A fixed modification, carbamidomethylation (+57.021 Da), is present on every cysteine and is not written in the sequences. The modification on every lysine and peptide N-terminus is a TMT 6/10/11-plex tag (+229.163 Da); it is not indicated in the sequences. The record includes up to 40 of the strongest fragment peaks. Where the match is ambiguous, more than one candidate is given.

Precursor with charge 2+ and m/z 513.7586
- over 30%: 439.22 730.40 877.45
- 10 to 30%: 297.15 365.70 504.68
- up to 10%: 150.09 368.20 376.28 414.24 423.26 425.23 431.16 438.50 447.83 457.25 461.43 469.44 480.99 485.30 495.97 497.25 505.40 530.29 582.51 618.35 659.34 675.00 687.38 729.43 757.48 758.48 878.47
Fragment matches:
| m/z | ion |
|---|---|
| 150.09 | y1 |
| 297.15 | y2 |
| 368.20 | y3 |
| 497.25 | y4 |
| 504.68 | parent-18(2+) |
| 659.34 | b4 |
| 730.40 | b5 |
| 877.45 | b6 |
| 878.47 | b6 13C |
First choice: ATQEAFM (probable, 95%)
Intensity explained: 51%; Backbone bonds with an ion: 4 of 6; Protein match: Fructose-bisphosphate aldolase B (Aldob, P00884); Location: 323-329; Species: Rattus norvegicus; Termini: one end was not made by the enzyme

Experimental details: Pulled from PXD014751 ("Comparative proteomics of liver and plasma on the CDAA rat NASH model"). The analysed material came from Rattus norvegicus. Recorded for this sample: strain: Han Wistar (RjHan:WI); time: 12 weeks on diet; diet: CDAA and CSAA animals mixed in one TMT plex. Enzyme: trypsin. For these measurements the instrument was Orbitrap Fusion Lumos and fragmentation was done by CID. Expect fragment mass errors of up to 0.5 m/z.